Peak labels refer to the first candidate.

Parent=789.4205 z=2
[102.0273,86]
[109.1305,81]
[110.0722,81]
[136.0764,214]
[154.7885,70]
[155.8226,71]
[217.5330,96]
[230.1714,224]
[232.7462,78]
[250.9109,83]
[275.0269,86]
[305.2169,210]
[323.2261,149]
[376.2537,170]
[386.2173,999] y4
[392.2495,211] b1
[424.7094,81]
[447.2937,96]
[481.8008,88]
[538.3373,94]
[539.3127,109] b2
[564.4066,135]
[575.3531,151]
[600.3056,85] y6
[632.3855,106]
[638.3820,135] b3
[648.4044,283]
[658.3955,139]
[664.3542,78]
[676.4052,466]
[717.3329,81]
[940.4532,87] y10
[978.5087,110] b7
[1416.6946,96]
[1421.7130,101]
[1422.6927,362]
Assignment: (+304.21)-SFVGPGEVDGPGR
Conf.: strong
Competing matches: -
PTMs: a TMTpro tag on the N-terminus; Chemical formula: C63[13C]7H109N17[15N]2O22; Theoretical neutral mass: 1576.8170 Da; Precursor error: +6.0 ppm; Explained intensity: 30%; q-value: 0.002; Protein match: Centrosomal protein of 170 kDa protein B (Cep170b, Q80U49); Taxon: Mus musculus; Observed mass: 1576.826 Da

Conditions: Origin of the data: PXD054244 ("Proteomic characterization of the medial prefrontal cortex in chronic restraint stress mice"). Biological source: Mus musculus. Recorded for this sample: material: medial prefrontal cortex. The protease used was trypsin. MS used: Orbitrap Fusion Lumos.